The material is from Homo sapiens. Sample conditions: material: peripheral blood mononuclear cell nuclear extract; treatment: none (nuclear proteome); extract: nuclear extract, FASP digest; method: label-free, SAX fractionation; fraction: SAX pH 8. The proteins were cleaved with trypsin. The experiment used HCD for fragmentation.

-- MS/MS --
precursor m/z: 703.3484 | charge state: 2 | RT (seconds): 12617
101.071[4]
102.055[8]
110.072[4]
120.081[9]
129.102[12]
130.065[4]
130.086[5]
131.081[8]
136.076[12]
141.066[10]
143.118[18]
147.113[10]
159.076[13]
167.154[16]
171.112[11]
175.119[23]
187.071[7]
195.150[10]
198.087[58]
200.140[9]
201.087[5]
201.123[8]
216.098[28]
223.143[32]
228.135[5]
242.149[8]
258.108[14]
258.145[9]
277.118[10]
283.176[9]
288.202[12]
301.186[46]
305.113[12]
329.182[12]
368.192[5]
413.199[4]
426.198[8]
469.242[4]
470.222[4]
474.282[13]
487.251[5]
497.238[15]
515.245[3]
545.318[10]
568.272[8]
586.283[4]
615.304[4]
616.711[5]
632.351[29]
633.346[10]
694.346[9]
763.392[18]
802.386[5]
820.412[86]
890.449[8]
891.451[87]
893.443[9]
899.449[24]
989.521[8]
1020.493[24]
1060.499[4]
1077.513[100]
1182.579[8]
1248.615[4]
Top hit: ASGLGEAGMSAWLR
Confidence: 0.99
Mods: none
Precursor error: +0.2 ppm
Bond coverage: 12 of 13
Species: Homo sapiens
Observed mass: 1404.682 Da
Annotation: y(10) (1077.513), y(8) (891.451), y(7) (820.412), b(3)-18 (198.087), a(4) (301.186), y(5) (632.351), b(3) (216.098), y(9) (1020.493), y(1) (175.119), int GL-28 (143.118), y(6) (763.392), b(6)-18 (497.238), int GEA (258.108), y(3) (474.282), b(2) (159.076), b(4) (329.182), y(2) (288.202), int GL (171.112), y(4) (545.318), b(2)-18 (141.066), precursor-18^2 (694.346), int SGL (258.145), a(2) (131.081), b(7)-18 (568.272), imm(E) (102.055), int GE (187.071), int GLG (228.135), a(6) (487.251), int EA (201.087), b(5)-18 (368.192), b(7) (586.283), y(12)-18^2 (615.304), b(6) (515.245)